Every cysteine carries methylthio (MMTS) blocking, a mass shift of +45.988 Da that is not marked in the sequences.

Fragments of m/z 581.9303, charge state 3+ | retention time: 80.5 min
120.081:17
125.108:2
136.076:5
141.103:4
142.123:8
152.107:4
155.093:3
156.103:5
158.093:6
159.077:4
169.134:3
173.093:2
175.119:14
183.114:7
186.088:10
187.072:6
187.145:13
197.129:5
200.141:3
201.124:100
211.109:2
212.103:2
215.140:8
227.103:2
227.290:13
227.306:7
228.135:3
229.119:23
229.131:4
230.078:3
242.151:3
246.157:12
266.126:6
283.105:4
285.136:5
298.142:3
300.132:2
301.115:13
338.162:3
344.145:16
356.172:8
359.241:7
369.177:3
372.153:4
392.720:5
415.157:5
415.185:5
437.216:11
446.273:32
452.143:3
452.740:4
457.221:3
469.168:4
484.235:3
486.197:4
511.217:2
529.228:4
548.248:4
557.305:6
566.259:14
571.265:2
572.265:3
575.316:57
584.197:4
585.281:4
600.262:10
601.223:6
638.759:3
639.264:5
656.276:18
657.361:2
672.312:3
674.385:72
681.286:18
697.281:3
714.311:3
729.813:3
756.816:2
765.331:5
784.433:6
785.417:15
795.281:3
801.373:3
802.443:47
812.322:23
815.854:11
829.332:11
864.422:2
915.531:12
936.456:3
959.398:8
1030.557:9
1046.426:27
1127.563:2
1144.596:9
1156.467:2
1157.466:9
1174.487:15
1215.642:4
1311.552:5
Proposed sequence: LTAFHQSFMDEFRD
Match confidence: secure
Alternative assignments: none in contention
Modifications: none
Molecular formula: C78H110N20O24S
Calculated mass: 1742.7723 Da
Share of listed intensity explained: 25%
Stretches of unproven order: F12-D14
Assignments:
immonium F: 120.081
a2: 187.145
b2-H2O: 197.129
b2: 215.140
internal-AFH: 356.172
y3: 437.216
internal-TAFH: 457.221
internal-AFHQ: 484.235
y4-H2O: 548.248
y4: 566.259
y10^2: 656.276
y5: 681.286
y11^2: 729.813
y12-NH3^2: 756.816
y12^2: 765.331
y6: 812.322
y13^2: 815.854
y7: 959.398
y8: 1046.426
y9-H2O: 1156.467
y9-NH3: 1157.466
y9: 1174.487
y10: 1311.552

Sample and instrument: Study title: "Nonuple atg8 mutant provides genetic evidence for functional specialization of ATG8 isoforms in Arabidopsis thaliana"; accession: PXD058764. The sample was prepared from Arabidopsis thaliana. Conditions of this sample: strain: Col-0; material: seedlings, 7-day-old; extract: streptavidin pull-down of biotinylated proteins, on-bead trypsin digest. The proteins were cleaved with trypsin. MS/MS on Orbitrap Exploris 480, fragmentation by HCD.